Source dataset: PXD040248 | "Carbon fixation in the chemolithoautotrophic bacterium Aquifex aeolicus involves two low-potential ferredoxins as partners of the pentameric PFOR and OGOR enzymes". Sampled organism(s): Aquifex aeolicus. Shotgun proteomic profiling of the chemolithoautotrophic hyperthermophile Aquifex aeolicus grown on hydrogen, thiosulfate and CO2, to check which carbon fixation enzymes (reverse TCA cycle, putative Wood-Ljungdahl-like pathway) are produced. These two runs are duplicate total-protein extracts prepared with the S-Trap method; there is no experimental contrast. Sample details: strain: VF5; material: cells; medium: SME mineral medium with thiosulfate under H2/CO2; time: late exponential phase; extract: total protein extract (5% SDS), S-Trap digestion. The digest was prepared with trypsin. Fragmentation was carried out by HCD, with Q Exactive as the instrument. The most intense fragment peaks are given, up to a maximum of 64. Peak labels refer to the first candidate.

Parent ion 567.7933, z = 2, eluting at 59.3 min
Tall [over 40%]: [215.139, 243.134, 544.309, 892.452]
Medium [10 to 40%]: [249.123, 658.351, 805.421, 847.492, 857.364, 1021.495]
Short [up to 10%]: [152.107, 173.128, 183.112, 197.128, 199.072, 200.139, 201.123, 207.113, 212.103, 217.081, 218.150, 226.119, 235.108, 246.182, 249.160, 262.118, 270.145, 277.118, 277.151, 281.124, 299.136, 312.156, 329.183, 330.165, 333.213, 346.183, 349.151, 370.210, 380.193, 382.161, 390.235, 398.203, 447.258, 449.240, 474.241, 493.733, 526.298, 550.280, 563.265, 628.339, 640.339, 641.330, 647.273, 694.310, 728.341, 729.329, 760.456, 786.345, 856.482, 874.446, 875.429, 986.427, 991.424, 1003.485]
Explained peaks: 246.18 is y2; 333.21 is y3; 390.24 is y4; 447.26 is y5; 544.31 is y6; 658.35 is y7; 805.42 is y8; 892.45 is y9; 1021.50 is y10; 243.13 is b2; 330.17 is b3; 526.30 is y6-H2O; 640.34 is y7-H2O; 641.33 is y7-NH3; 874.45 is y9-H2O; 875.43 is y9-NH3; 1003.49 is y10-H2O; 312.16 is b3-H2O; 215.14 is a2; 199.07 is internal ES-H2O; 207.11 is internal SF-CO; 212.10 is internal NP; 217.08 is internal ES; 235.11 is internal SF; 262.12 is internal FN; 299.14 is internal PGGS; 349.15 is internal SFN; 398.20 is internal PGGSV
Matches:
1) LESFNPGGSVK [very high, 99%]
Mods: none
Monoisotopic mass: 1133.5717 Da
Precursor mass error: +0.3 ppm
Species: Aquifex aeolicus
Neutral mass: 1133.572 Da
Order not shown by the fragments: V10-K11